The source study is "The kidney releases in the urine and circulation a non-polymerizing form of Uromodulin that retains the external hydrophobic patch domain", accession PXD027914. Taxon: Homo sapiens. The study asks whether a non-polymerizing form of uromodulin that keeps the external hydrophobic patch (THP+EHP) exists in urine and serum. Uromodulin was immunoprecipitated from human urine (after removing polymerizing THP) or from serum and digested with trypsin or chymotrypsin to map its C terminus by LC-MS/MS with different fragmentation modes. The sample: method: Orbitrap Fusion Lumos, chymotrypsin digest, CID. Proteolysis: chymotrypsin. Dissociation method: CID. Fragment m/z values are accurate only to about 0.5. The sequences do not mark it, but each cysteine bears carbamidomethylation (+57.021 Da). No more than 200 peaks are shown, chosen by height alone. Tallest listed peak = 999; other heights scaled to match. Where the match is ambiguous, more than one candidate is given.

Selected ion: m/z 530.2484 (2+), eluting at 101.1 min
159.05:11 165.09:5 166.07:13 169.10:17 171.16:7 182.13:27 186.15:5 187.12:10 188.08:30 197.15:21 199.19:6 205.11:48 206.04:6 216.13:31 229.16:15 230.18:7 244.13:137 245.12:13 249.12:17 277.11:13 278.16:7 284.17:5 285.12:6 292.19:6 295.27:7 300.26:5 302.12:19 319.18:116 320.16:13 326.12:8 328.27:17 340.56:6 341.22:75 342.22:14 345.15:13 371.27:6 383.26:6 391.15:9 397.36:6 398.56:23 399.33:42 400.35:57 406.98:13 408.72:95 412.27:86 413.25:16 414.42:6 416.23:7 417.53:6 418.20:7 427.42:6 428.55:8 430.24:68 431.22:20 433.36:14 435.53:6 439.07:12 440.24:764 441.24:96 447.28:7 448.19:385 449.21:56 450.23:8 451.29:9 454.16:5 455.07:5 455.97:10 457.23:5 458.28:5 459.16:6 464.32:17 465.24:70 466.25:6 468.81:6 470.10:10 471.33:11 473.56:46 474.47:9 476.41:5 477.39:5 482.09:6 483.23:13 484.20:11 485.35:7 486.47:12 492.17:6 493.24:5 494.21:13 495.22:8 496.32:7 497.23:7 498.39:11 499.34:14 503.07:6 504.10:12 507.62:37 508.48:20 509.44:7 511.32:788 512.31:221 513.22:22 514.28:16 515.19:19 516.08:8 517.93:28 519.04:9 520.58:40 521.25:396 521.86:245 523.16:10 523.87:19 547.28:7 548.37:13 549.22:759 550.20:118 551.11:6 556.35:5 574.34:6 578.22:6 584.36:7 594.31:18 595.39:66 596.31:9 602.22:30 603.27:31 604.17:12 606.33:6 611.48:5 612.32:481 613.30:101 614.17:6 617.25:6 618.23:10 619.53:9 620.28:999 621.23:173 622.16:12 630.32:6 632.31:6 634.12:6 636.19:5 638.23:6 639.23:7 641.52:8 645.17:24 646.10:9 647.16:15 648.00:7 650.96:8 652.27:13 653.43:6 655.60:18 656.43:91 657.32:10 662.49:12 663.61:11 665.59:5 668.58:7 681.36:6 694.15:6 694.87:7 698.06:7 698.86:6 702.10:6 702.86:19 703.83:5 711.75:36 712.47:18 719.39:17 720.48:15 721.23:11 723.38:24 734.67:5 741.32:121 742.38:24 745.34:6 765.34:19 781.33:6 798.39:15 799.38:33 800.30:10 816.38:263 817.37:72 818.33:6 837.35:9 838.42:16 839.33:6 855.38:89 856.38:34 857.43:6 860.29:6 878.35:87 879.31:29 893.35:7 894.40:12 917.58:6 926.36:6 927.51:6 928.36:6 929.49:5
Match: GWPVATENW (0.99)
Formula: C50H66N12O14
Matched intensity: 73%
Bond coverage: 7 of 8
Source protein: Neprilysin (MME, P08473)
Protein positions: 166-174
Precursor neutral mass: 1058.482 Da
Stretches of unproven order: G1-W2
Ions assigned: {"188.08": "y1-NH3", "205.11": "y1", "216.13": "a2", "244.13": "b2", "319.18": "y2", "341.22": "b3", "412.27": "a4", "430.24": "y3-H2O", "440.24": "b4", "441.24": "b4 isotope", "448.19": "y3", "449.21": "y3 isotope", "511.32": "b5", "512.31": "b5 isotope", "521.25": "precursor-H2O^2+", "549.22": "y4", "550.20": "y4 isotope", "602.22": "y5-H2O", "603.27": "y5-NH3", "604.17": "y5-NH3 isotope", "612.32": "b6", "613.30": "b6 isotope", "620.28": "y5", "621.23": "y5 isotope", "723.38": "b7-H2O", "741.32": "b7", "742.38": "b7 isotope", "799.38": "y7-NH3", "800.30": "y7-NH3 isotope", "816.38": "y7", "817.37": "y7 isotope", "855.38": "b8", "856.38": "b8 isotope"}